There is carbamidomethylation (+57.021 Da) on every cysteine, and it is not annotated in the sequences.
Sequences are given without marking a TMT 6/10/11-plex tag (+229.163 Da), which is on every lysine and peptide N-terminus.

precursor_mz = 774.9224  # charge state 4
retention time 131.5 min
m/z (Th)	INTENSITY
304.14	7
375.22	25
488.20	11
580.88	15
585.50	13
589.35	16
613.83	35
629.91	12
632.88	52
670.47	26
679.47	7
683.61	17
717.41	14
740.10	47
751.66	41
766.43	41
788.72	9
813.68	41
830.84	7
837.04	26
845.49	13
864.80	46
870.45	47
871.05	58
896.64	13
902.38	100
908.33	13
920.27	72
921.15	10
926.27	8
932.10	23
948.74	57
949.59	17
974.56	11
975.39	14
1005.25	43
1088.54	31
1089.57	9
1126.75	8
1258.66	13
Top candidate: EGQLLHVYPVLFNVGINEQQTLAER
Confidence: 99%
Molecular formula: C137[13C]4H223N36[15N]O41
Share of listed intensity explained: 51%
Bonds covered: 14 of 24
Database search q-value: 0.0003
Protein match: Inositol polyphosphate 4-phosphatase type II (INPP4B, O15327)
Protein positions: 735-759
Taxon: Homo sapiens
Observed mass: 3095.660 Da
Order not shown by the fragments: E1-Y8, P9-V10, T21-L22, E24-R25
Peak identities:
y2	304.14
y3	375.22
y5	589.35
y6	717.41
y7	845.49
y8	974.56
y9	1088.54
y11	1258.66
y11(2+)	629.91
y12(2+)	679.47
b8(2+)	585.50
b10(2+)	683.61
b11(2+)	740.10
b12(2+)	813.68
b13(2+)	870.45
b14(2+)	920.27
b15(2+)	948.74
b16(2+)	1005.25
b18(2+)	1126.75
y12-H2O(2+)	670.47
y4 or y8(2+)	488.20
y9 13C	1089.57

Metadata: Source species: Homo sapiens. Sample conditions: fraction: 17. For digestion, trypsin was used. Spectra were acquired by CID fragmentation; the instrument was Orbitrap Fusion Lumos. Fragment masses are of low resolution, good to about 0.5 m/z.